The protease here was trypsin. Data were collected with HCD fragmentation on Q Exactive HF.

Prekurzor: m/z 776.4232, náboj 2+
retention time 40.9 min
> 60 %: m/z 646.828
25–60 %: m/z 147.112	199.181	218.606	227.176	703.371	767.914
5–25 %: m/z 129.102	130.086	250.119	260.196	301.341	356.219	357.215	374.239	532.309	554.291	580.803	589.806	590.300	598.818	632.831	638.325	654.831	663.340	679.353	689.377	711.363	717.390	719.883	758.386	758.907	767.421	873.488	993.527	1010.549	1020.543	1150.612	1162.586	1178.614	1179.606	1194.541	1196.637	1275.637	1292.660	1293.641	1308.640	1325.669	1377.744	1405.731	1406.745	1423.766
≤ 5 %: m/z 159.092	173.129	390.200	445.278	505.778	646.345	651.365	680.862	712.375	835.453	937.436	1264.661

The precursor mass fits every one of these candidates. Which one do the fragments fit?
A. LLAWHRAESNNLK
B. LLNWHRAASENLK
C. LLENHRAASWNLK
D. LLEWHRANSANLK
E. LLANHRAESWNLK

LLEWHRANSANLK, candidate D.

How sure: almost certain, 99%
Peak annotations:
y1 147.11
y2 260.20
y3 374.24
y4 445.28
y5 532.31
y6 646.35
y7 717.39
y8 873.49
y9 1010.55
y9^2+ 505.78
y10 1196.64
y10^2+ 598.82
y11 1325.67
y11^2+ 663.34
y12^2+ 719.88
b2 227.18
b3 356.22
b5 679.35
b6 835.45
b8 1020.54
b9^2+ 554.29
b10 1178.61
b10^2+ 589.81
b11 1292.66
b11^2+ 646.83
b12 1405.73
b12^2+ 703.37
y1-H2O 129.10
y1-NH3 130.09
y3-NH3 357.22
y9-NH3 993.53
y10-NH3 1179.61
y10-NH3^2+ 590.30
y11-NH3 1308.64
y11-NH3^2+ 654.83
y12-NH3^2+ 711.36
b10-H2O^2+ 580.80
b11-NH3 1275.64
a2 199.18
a5 651.37
a10 1150.61
a11 1264.66
a12 1377.74
p-H2O^2+ 767.42
p-NH3^2+ 767.91
imm. W 159.09
b12 iso1 1406.75